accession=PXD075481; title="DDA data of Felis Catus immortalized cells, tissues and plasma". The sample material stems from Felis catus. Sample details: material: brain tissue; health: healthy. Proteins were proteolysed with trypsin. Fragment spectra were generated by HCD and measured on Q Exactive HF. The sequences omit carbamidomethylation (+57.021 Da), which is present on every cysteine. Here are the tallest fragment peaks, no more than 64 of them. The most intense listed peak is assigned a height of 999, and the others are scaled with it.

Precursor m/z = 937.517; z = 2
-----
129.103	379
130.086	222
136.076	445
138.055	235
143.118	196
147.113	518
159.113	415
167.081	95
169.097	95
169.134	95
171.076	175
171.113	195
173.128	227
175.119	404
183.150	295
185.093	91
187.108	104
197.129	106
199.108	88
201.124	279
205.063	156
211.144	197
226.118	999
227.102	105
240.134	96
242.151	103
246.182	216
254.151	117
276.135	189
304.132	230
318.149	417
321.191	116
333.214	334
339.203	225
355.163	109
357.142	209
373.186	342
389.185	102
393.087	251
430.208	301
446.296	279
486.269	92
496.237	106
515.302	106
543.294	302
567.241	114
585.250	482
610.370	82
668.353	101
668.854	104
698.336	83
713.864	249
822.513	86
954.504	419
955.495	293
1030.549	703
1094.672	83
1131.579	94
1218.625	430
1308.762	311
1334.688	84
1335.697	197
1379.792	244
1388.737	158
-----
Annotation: {"y10": 1030.549, "y1": 147.113, "internal PGSDLD": 585.250, "y12": 1218.625, "y1-H2O": 129.103, "internal PQF": 373.186, "y3": 333.214, "b5": 543.294, "internal PQFG": 430.208, "a2": 183.150, "y4": 446.296, "b3": 339.203, "y1-NH3": 130.086, "y2": 246.182, "internal PGSD": 357.142, "b2": 211.144, "y14": 1388.737, "b3-H2O": 321.191, "a5": 515.302, "b4": 486.269}
Proposed sequence: LPQFGISTPGSDLDISVK
Chance of being right: 99%
Elemental formula: C84H136N20O28; Monoisotopic mass: 1872.9833 Da; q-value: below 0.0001; Source protein: AHNAK nucleoprotein (AHNAK, A0ABI8ARF9); Position in protein: 5319-5336; Species: Felis catus; Order taken from the database: L1-P2, S7-T8, P9-D14